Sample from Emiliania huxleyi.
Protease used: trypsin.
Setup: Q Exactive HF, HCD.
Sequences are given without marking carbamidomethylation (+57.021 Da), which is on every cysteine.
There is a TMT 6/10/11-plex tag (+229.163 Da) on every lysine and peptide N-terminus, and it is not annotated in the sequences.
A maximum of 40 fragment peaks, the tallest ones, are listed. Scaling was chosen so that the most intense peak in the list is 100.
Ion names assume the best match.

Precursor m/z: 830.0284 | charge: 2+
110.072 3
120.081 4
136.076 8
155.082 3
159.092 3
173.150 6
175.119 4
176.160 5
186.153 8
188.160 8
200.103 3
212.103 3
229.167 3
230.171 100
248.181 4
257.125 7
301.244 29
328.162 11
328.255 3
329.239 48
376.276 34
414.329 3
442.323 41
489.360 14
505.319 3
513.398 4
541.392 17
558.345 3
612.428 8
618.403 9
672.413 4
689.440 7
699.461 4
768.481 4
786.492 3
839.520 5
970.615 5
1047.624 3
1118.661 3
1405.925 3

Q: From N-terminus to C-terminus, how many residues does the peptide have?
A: 12 residues in total.

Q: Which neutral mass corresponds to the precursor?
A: In daltons, 1658.042, from (m/z − 1.00728) × 2.

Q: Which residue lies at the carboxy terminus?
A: Lysine, written K.

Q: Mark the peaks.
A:
376.276: y(1) +K
489.360: y(2) +I
618.403: y(3) +E
689.440: y(4) +A
1047.624: y(8)
1118.661: y(9) +A
329.239: b(1) +V
442.323: b(2) +L
541.392: b(3) +V
612.428: b(4) +A
699.461: b(5) +S
786.492: b(6) +S
970.615: b(8) +AL
672.413: y(4)-NH3
768.481: b(6)-H2O
839.520: b(7)-H2O
301.244: a(1)
414.329: a(2)
513.398: a(3)
230.171: tag ion

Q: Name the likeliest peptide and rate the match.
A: VLVASSALAEIK
Chance of being right: 99%